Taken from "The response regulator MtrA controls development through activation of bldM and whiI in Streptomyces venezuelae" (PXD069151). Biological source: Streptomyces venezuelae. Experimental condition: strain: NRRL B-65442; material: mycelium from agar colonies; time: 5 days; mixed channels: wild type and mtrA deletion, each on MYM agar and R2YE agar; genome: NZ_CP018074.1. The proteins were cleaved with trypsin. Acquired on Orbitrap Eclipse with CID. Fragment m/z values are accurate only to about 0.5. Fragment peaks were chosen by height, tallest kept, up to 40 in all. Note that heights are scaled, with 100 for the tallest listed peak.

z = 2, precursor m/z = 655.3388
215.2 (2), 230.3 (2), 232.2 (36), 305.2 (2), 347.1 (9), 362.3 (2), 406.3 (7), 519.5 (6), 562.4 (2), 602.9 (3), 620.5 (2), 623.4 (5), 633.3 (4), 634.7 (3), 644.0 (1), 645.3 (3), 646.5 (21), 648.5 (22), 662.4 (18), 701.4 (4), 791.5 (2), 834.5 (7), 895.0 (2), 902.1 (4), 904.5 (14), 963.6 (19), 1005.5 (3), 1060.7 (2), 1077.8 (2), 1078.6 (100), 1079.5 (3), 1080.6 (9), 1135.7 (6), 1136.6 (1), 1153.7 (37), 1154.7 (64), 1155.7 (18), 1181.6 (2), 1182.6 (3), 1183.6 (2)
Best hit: [TMTpro]-TIEWEDGR [99%]
Modified residues: a TMTpro tag on the N-terminus | Monoisotopic mass: 1308.6635 Da | Precursor mass error: -0.3 ppm | Share of listed intensity explained: 62% | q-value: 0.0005 | Source protein: Large ribosomal subunit protein bL31B (rpmE2, A0A5P2CJS3) | Residues: 40-47 | Taxon: Streptomyces venezuelae | Residues whose order the peaks leave open: none
Peaks accounted for:
215.2 2 y2-NH3
230.3 2 unassigned
232.2 36 y2
305.2 2 unassigned
347.1 9 y3
362.3 2 unassigned
406.3 7 b1
519.5 6 b2
562.4 2 unassigned
602.9 3 unassigned
620.5 2 a3
623.4 5 unassigned
633.3 4 unassigned
634.7 3 unassigned
644.0 1 unassigned
645.3 3 y5-NH3
646.5 21 prec-H2O 2+
648.5 22 b3
662.4 18 y5
701.4 4 unassigned
791.5 2 y6
834.5 7 b4
895.0 2 unassigned
902.1 4 unassigned
904.5 14 y7
963.6 19 b5
1005.5 3 unassigned
1060.7 2 b6-H2O
1077.8 2 unassigned
1078.6 100 b6
1079.5 3 b6 isotope
1080.6 9 unassigned
1135.7 6 b7
1136.6 1 b7 isotope
1153.7 37 unassigned
1154.7 64 unassigned
1155.7 18 unassigned
1181.6 2 unassigned
1182.6 3 unassigned
1183.6 2 unassigned